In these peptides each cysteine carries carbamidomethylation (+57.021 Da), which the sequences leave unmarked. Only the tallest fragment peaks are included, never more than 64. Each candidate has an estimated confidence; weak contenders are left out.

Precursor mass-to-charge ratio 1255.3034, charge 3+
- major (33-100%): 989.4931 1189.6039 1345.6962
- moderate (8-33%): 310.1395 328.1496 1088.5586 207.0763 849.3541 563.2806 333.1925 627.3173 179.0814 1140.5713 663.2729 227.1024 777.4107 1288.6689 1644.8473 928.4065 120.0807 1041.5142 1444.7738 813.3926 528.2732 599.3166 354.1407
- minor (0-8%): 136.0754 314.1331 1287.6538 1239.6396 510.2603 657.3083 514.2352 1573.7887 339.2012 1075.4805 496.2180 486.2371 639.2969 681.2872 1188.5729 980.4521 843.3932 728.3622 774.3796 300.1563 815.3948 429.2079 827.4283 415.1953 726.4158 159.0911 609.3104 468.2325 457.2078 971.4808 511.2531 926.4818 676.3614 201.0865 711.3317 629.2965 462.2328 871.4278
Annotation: 333.1925 -> y(2) | 462.2328 -> y(3) | 563.2806 -> y(4) | 676.3614 -> y(5) | 777.4107 -> y(6) | 989.4931 -> y(8) | 1088.5586 -> y(9) | 1189.6039 -> y(10) | 1288.6689 -> y(11) | 1345.6962 -> y(12) | 1444.7738 -> y(13) | 1573.7887 -> y(14) | 1644.8473 -> y(15) | 207.0763 -> b(1) | 354.1407 -> b(2) | 681.2872 -> b(5) | 980.4521 -> b(7) | 971.4808 -> y(8)-18 | 486.2371 -> y(8)-18(2+) | 663.2729 -> b(5)-18 | 849.3541 -> b(6)-18 | 179.0814 -> a(1) | 201.0865 -> int AE | 227.1024 -> int PE | 300.1563 -> int VAE | 310.1395 -> int PET-18 | 314.1331 -> int PDT | 328.1496 -> int PET | 415.1953 -> int IWD | 657.3083 -> int PDTITE | 813.3926 -> int PETWIW | 120.0807 -> F immonium | 136.0754 -> Y immonium | 159.0911 -> W immonium
First choice: (+43.01)-YFPETWIWDLVVVNSAGVAEVGVTVPDTITEWK (90%)
Mods: carbamylation on the N-terminus | Calculated monoisotopic mass: 3762.8821 Da | Share of listed intensity explained: 73% | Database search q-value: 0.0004 | Species: Homo sapiens | Neutral mass: 3762.888 Da | Stretches of unproven order: P3-T5, W6-I7, W8-V18, P26-D27, W32-K33

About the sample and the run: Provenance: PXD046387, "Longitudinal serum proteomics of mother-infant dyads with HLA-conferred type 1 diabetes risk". Source species: Homo sapiens. Sample details: material: cord blood serum; clinical group: HLA-conferred type 1 diabetes risk; time: birth. The enzyme used for digestion was trypsin. The mass spectrometer used was Q Exactive HF, with HCD as the fragmentation method.